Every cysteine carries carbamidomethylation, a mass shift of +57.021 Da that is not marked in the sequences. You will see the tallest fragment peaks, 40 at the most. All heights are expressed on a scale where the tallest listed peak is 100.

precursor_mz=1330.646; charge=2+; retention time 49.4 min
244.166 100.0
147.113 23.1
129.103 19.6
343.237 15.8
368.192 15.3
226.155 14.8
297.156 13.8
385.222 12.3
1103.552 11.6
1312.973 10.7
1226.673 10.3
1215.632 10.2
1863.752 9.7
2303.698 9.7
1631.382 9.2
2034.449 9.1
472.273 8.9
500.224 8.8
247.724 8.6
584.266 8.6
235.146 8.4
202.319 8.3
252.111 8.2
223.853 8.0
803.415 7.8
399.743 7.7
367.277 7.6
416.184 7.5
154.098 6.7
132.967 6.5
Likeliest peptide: AGNGLESYTMAVNHLADLTTEEVPK [90%]
Elemental formula: C114H182N30O41S
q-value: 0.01
From protein: Cystein proteinase inhibitor protein salarin (salarin, Q70SU8)
Ion assignments: {"129.10": "y1-H2O", "147.11": "y1", "226.16": "y2-H2O", "244.17": "y2", "252.11": "int NH", "343.24": "y3", "472.27": "y4", "803.42": "y7", "1215.63": "y11"}

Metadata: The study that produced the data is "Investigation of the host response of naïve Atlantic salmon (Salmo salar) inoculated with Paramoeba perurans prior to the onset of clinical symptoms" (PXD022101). Organism(s): Salmo salar. Naive Atlantic salmon were challenged with the amoeba Paramoeba perurans, the cause of amoebic gill disease, and gill and serum were sampled from unchallenged controls and at 2, 3, 4, 7, 9, 11 and 14 days post-inoculation (four fish per timepoint). Label-free proteomics compared each timepoint with naive controls to characterise the early host immune response. This deposit holds serum runs only. Sample details: material: blood serum. Digestion of the proteins employed trypsin. Acquired on Q Exactive with HCD.